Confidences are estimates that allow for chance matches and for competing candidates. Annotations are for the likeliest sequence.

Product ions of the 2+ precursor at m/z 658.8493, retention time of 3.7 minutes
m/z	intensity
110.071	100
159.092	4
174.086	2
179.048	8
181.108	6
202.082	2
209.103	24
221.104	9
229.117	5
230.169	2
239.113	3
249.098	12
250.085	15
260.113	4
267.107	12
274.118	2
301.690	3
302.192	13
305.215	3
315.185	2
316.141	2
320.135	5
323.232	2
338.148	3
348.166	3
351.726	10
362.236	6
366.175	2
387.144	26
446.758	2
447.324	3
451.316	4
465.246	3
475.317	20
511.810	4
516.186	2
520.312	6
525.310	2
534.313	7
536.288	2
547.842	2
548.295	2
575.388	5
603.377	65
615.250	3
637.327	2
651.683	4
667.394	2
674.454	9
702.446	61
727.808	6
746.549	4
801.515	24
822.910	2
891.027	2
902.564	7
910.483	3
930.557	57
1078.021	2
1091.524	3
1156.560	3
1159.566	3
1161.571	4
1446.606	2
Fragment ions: y_1 +C[Carbamidomethyl] at 179.048 | y_2 +A at 250.085 | y_3 +H at 387.144 | y_4 +E at 516.186 | y_5 +V at 615.250 | b_1 +[TMTpro]-G at 362.236 | b_2 +L at 475.317 | b_3 +Q at 603.377 | b_4 +V at 702.446 | b_5 +V at 801.515 | b_6 +E at 930.557 | b_7^2 +H at 534.313 | b_7-18^2 at 525.310 | a_2 at 447.324 | a_3 at 575.388 | a_4 at 674.454 | a_6 at 902.564 | internal-HA-28 at 181.108 | internal-HA at 209.103 | internal-VE at 229.117 | internal-EH-28 at 239.113 | internal-EH-18 at 249.098 | internal-EH at 267.107 | internal-EHA-18 at 320.135 | internal-EHA at 338.148 | internal-VEH-18 at 348.166 | internal-VEH at 366.175 | internal-VVEH at 465.246 | H immonium at 110.071 | tag ion at 305.215
Top hit: [TMTpro]-GLQVVEHAC[Carbamidomethyl]
Assignment confidence: 99%
Competing matches: none in contention
Mods: a TMTpro tag on the N-terminus and carbamidomethylation on C9
Formula: C50[13C]7H94N14[15N]2O17S
Calculated mass: 1315.6879 Da
Error: -2.9 ppm
Intensity explained: 80%
Protein: Methylmalonate-semialdehyde/malonate-semialdehyde dehydrogenase [acylating], mitochondrial (ALDH6A1, Q02252)
Protein positions: 141-149
Protein's organism: Homo sapiens
Specificity: one end was not made by the enzyme
Residues the ladder does not order: none

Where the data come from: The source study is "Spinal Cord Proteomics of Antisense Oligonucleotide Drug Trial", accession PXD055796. The sample originates from Homo sapiens. The proteins were cleaved with trypsin. Fragmentation by HCD; spectra measured on Orbitrap Astral.